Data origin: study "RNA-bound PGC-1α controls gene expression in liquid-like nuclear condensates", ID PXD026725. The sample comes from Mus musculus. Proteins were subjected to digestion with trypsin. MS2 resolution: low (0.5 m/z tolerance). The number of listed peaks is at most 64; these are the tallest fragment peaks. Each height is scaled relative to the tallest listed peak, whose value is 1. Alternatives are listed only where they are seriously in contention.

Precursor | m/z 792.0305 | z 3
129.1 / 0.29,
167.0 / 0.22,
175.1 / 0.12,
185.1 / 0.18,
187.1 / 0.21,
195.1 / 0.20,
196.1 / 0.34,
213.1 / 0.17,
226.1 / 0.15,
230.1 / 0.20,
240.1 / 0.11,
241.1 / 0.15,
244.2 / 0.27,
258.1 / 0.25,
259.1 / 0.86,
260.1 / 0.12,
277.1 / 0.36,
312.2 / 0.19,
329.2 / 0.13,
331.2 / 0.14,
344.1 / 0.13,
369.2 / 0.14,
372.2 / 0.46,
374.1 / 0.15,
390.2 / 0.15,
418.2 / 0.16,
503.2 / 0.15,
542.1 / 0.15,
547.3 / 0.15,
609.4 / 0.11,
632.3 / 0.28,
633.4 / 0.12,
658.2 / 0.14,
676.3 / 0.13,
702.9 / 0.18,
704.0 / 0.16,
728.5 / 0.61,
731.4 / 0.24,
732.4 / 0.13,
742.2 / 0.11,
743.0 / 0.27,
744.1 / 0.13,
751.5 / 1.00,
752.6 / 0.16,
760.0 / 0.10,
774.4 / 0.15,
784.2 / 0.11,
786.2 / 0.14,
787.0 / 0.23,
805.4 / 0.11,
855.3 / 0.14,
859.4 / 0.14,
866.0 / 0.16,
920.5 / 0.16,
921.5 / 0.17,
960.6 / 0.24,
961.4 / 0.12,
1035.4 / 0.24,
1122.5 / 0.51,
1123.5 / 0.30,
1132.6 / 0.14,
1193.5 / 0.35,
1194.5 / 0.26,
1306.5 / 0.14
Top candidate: QEAGEEGTAPSANGDTKVEEAQR, probability 99%
Elemental formula: C94H152N30O42
Calculated monoisotopic mass: 2373.0680 Da
Error: +0.7 ppm
Share of listed intensity explained: 36%
Backbone bonds with an ion: 14 of 22
Protein: High mobility group nucleosome-binding domain-containing protein 3 (Hmgn3, Q9DCB1)
Measured neutral mass: 2373.070 Da
Stretches of unproven order: Q1-E2, G4-E6, G7-T8, S11-N13, G14-D15, A21-Q22
Explained peaks: 175.1: y1, 230.1: a2, 240.1: b2-H2O, 241.1: b2-NH3, 258.1: b2, 312.2: b3-NH3, 329.2: b3, 369.2: b4-NH3, 374.1: y3, 503.2: y4, 632.3: y5, 633.4: y5 M+1, 702.9: y13(2+), 731.4: y6, 732.4: y6 M+1, 751.5: y14(2+), 774.4: a8, 786.2: parent-H2O(3+), 787.0: y15(2+), 855.3: b9-H2O, 859.4: y7, 866.0: y17(2+), 960.6: y8, 961.4: y8 M+1, 1132.6: y10